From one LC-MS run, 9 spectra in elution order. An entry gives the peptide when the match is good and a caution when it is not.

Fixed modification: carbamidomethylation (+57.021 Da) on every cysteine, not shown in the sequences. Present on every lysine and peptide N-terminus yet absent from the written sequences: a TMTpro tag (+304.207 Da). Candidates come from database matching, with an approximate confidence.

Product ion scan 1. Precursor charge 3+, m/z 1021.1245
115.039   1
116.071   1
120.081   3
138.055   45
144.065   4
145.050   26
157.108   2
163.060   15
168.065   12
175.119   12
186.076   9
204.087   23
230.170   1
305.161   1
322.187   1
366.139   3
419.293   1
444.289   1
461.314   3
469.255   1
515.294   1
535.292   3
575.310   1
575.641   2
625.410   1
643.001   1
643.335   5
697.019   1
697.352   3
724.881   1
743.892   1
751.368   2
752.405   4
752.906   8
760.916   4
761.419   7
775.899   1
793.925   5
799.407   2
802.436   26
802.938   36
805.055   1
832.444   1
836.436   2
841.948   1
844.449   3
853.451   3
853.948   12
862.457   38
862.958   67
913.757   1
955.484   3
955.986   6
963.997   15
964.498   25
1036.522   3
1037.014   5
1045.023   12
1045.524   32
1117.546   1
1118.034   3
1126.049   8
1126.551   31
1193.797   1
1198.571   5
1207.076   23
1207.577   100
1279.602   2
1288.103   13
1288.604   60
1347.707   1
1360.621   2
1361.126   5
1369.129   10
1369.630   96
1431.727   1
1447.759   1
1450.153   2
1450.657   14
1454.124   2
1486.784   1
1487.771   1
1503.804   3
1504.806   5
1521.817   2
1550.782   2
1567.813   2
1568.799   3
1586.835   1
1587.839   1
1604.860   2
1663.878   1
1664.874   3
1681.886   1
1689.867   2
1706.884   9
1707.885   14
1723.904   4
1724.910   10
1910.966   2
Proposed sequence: RFN(+1540.53)GSVSFFR
Assignment confidence: 0.90
Alternatives: n/a
Modifications: an N-glycan of composition HexNAc2Hex7 on N3 | Mass error: +0.4 ppm | Source protein: Microfibril-associated glycoprotein 4 (MFAP4, P55083) | Order not shown by the fragments: F2-N3, G4-S7
Explained peaks:
  175.119 y1
  322.187 y2
  469.255 y3
  799.407 y7
  461.314 b1
  157.108 y1-H2O
  305.161 y2-NH3
  138.055 HexNAc fragment
  144.065 HexNAc fragment
  168.065 HexNAc-2H2O
  186.076 HexNAc-H2O
  204.087 HexNAc
  366.139 HexHexNAc
  575.310 Y1 3+
  643.001 Y2 3+
  697.019 Y3 3+
  760.916 Y0 2+
  805.055 Y5 3+
  862.457 Y1 2+
  963.997 Y2 2+
  1045.023 Y3 2+
  1126.049 Y4 2+
  1207.076 Y5 2+
  1723.904 Y1
  120.081 imm(F)
  575.641 Y1 3+ iso1
  761.419 Y0 2+ iso1
  862.958 Y1 2+ iso1
  964.498 Y2 2+ iso1

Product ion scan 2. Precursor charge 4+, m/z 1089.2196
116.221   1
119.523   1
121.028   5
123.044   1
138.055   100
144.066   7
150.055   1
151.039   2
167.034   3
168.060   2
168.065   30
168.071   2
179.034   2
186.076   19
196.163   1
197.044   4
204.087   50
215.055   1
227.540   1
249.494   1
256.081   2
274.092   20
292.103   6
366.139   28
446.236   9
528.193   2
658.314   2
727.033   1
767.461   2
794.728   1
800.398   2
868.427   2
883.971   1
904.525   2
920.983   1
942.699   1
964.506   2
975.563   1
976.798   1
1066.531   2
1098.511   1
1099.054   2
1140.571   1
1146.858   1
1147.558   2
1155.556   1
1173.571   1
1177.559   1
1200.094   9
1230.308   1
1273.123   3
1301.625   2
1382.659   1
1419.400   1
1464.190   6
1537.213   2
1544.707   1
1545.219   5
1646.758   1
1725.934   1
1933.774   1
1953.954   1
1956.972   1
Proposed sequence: TVYVHANQTGYPDPSSR carrying about 2158 Da of N-glycan of unsettled composition
Assignment confidence: 0.90
Alternatives: n/a
Explained peaks:
  446.236 y4
  658.314 y6
  767.461 b4
  904.525 b5
  975.563 b6
  138.055 HexNAc fragment
  144.066 HexNAc fragment
  168.065 HexNAc-2H2O
  186.076 HexNAc-H2O
  204.087 HexNAc
  274.092 NeuAc-H2O
  292.103 NeuAc
  366.139 HexHexNAc
  528.193 Hex2HexNAc
  800.398 Y1 3+
  1200.094 Y1 2+
  1301.625 Y2 2+
  1382.659 Y3 2+
  1544.707 Y5 2+

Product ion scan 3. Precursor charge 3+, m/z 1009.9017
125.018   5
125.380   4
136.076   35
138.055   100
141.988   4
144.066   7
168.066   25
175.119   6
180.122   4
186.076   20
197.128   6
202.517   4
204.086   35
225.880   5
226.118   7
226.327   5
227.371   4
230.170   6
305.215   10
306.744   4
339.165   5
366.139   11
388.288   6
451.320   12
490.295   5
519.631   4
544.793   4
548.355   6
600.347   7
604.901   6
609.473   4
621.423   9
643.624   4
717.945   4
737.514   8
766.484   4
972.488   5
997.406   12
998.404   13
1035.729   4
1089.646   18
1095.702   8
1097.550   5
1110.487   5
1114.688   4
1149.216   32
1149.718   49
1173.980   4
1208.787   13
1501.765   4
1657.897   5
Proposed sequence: KSATVIPEIEGIK + O-linked sugar of composition HexNAc2Hex2 (+730.264 Da) (site open)
Assignment confidence: 0.90
Alternatives: n/a
Explained peaks:
  451.320 y1
  621.423 y3
  1089.646 y7
  737.514 b1
  1095.702 b5
  548.355 b5 2+
  1208.787 b6
  604.901 b6 2+
  717.945 b8 2+
  138.055 HexNAc fragment
  144.066 HexNAc fragment
  168.066 HexNAc-2H2O
  186.076 HexNAc-H2O
  204.086 HexNAc
  366.139 HexHexNAc
  766.484 Y0 3+
  1149.216 Y0 2+
  305.215 intact tag
  1149.718 Y0 2+ iso1

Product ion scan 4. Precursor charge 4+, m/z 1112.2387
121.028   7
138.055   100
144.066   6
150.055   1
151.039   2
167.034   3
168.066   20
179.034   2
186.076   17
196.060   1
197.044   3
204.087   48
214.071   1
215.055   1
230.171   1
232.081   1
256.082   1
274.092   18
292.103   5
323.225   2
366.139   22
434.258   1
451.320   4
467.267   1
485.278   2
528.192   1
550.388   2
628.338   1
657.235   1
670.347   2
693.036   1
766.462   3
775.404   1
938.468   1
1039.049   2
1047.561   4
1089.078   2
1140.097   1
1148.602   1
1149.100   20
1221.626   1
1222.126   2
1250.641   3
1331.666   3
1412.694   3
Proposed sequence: EGHFYYN(+2350.83)ISEVK isolated at M+1
Assignment confidence: 0.90
Alternatives: n/a
Modifications: an N-glycan of composition HexNAc4Hex5Fuc1NeuAc2 on N7 | Source protein: Phospholipid transfer protein (PLTP, P55058) | Order not shown by the fragments: G2-H3, Y6-I8, S9-E10
Explained peaks:
  451.320 y1
  550.388 y2
  766.462 y4
  434.258 b1
  628.338 b3
  775.404 b4
  938.468 b5
  138.055 HexNAc fragment
  144.066 HexNAc fragment
  168.066 HexNAc-2H2O
  186.076 HexNAc-H2O
  204.087 HexNAc
  274.092 NeuAc-H2O
  292.103 NeuAc
  366.139 HexHexNAc
  528.192 Hex2HexNAc
  657.235 HexHexNAcNeuAc
  1047.561 Y0 2+
  1149.100 Y1 2+
  1222.126 Y1+Fuc 2+
  1250.641 Y2 2+
  1331.666 Y3 2+
  1412.694 Y4 2+

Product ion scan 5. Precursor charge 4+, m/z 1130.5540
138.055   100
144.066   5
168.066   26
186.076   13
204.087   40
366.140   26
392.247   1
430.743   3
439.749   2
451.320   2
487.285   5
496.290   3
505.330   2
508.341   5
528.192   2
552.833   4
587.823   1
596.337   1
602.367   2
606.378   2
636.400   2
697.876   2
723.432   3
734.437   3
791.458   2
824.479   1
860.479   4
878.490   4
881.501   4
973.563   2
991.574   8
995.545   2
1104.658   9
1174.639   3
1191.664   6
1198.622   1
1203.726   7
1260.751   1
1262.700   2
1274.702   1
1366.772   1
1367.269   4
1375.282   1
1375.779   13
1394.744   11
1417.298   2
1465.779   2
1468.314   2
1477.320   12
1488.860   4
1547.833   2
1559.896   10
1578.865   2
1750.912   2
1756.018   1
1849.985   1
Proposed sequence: SLTQGSLIVGDLAPVNGTSQGK carrying about 1769 Da of N-glycan of unsettled composition
Assignment confidence: 0.90
Alternatives: n/a
Explained peaks:
  451.320 y1
  508.341 y2
  636.400 y3
  723.432 y4
  824.479 y5
  881.501 y6
  995.545 y7
  1191.664 y9
  596.337 y9 2+
  1262.700 y10
  1547.833 y13
  392.247 b1
  505.330 b2
  606.378 b3
  734.437 b4
  791.458 b5
  878.490 b6
  991.574 b7
  1104.658 b8
  1203.726 b9
  1260.751 b10
  1375.779 b11
  1488.860 b12
  1559.896 b13
  1756.018 b15
  1174.639 y9-NH3
  587.823 y9-NH3 2+
  860.479 b6-H2O
  973.563 b7-H2O
  138.055 HexNAc fragment
  144.066 HexNAc fragment
  168.066 HexNAc-2H2O
  186.076 HexNAc-H2O
  204.087 HexNAc
  366.140 HexHexNAc
  528.192 Hex2HexNAc
  1477.320 Y1 2+
  1578.865 Y2 2+

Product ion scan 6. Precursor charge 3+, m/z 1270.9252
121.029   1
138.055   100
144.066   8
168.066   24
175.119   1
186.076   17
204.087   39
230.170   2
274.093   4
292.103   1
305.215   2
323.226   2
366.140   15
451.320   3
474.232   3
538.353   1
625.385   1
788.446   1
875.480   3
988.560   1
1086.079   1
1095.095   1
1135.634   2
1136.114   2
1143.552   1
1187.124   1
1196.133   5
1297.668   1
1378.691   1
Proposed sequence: NETYQLFLSYSSK, glycosylated (about 1623 Da of glycan, composition uncertain)
Assignment confidence: 0.90
Alternatives: n/a
Explained peaks:
  451.320 y1
  538.353 y2
  625.385 y3
  788.446 y4
  875.480 y5
  988.560 y6
  1135.634 y7
  138.055 HexNAc fragment
  144.066 HexNAc fragment
  168.066 HexNAc-2H2O
  186.076 HexNAc-H2O
  204.087 HexNAc
  366.140 HexHexNAc
  1196.133 Y1 2+
  1297.668 Y2 2+
  1378.691 Y3 2+
  305.215 intact tag

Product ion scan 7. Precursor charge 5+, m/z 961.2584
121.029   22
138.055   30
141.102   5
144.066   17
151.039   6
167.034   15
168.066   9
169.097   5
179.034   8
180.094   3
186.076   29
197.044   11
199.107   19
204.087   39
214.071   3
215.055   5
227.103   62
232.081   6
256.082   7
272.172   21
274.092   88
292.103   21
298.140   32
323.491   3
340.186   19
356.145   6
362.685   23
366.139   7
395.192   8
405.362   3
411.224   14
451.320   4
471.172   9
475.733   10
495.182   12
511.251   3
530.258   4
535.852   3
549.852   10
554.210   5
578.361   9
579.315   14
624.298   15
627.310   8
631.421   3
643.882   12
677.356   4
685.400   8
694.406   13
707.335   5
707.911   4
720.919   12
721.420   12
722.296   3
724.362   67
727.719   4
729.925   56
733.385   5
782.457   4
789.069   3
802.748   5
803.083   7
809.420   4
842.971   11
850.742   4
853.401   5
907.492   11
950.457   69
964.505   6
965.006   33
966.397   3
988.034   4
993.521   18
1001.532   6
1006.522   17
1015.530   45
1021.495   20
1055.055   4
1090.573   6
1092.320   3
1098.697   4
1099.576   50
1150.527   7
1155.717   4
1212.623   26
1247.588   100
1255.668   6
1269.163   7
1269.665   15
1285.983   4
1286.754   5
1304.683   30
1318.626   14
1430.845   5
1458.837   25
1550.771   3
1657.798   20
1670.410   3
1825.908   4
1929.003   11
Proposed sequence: unassigned

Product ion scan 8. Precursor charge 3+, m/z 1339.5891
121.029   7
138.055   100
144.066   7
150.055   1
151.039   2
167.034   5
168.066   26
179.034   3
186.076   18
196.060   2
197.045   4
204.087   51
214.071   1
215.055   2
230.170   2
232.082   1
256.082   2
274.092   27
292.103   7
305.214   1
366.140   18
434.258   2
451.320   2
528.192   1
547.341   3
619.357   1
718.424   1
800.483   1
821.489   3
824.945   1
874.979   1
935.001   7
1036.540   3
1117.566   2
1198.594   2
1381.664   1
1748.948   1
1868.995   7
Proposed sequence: unknown

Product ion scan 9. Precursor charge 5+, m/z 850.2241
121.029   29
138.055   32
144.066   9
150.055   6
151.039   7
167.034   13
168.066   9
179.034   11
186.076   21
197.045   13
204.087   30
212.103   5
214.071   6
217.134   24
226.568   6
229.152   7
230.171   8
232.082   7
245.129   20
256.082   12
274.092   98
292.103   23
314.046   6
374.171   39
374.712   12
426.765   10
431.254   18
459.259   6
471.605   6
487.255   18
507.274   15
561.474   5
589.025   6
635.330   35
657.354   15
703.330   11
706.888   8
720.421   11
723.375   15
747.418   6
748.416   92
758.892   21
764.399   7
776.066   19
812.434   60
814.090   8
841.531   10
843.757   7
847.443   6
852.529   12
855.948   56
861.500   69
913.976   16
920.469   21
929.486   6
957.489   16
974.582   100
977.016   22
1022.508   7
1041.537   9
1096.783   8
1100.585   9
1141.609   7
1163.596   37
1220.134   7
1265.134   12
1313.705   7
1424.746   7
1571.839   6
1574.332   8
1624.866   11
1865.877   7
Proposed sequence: SDQLILPFELESPNVATSSDSGTRK with O-linked sugar of composition HexNAc1Hex1NeuAc2 (+947.323 Da) (unlocalised)
Assignment confidence: 0.90
Alternatives: n/a
Explained peaks:
  852.529 y5
  426.765 y5 2+
  1141.609 y8
  1313.705 y10
  657.354 y10 2+
  706.888 y11 2+
  812.434 y13 2+
  855.948 y14 2+
  920.469 y15 2+
  977.016 y16 2+
  1041.537 y17 2+
  1163.596 y19 2+
  776.066 y19 3+
  1220.134 y20 2+
  507.274 b2
  635.330 b3
  748.416 b4
  861.500 b5
  974.582 b6
  847.443 y14-NH3 2+
  720.421 a4
  138.055 HexNAc fragment
  144.066 HexNAc fragment
  168.066 HexNAc-2H2O
  186.076 HexNAc-H2O
  204.087 HexNAc
  274.092 NeuAc-H2O
  292.103 NeuAc
  1100.585 Y0 3+
  212.103 internal PN
  217.134 internal PF-CO
  245.129 internal PF
  374.171 internal PFE
  487.255 internal LPFE
  703.330 internal PFELES

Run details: Origin (species): Homo sapiens. The sample: material: aortic valve leaflet; extract: guanidine HCl extract, glycopeptide enriched (HILIC-Z); multiplexed groups: control valve, noncalcified and calcified regions of diseased valve, pooled reference. The digestion used trypsin. Fragmentation was carried out by HCD, with Orbitrap Ascend as the instrument.